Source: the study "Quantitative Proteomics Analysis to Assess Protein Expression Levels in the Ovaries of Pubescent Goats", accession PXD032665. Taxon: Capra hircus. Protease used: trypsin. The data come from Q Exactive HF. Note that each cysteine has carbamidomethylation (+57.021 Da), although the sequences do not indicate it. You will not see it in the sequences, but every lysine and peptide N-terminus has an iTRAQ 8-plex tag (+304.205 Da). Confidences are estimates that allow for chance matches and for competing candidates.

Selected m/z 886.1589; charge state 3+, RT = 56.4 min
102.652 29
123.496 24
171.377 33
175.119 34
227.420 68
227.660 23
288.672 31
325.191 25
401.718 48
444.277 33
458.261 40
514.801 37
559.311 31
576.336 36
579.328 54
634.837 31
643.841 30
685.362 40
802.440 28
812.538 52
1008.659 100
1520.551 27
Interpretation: RDPELLEETCTPVQLVALIR (very likely, 90%)
Theoretical neutral mass: 2655.4572 Da
Error: -0.9 ppm
Explained intensity: 69%
Bond coverage: 9 of 19
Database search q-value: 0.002
From protein: Multiple inositol polyphosphate phosphatase 1 (MINPP1, A0A8C2R7C9)
Protein's organism: Capra hircus
Precursor neutral mass: 2655.455 Da
Order taken from the database: R1-D2, P3-E4, T9-T11, P12-V13, Q14-I19
Explained peaks: 175.119 -> y1 +R | 812.538 -> y7 | 1008.659 -> y9 +PV | 576.336 -> b2 +RD | 288.672 -> b2++ | 802.440 -> b4 +PE | 401.718 -> b4++ | 458.261 -> b5++ +L | 514.801 -> b6++ +L | 579.328 -> b7++ +E | 643.841 -> b8++ +E | 559.311 -> b2-NH3 | 634.837 -> b8-H2O++ | 685.362 -> b9-H2O++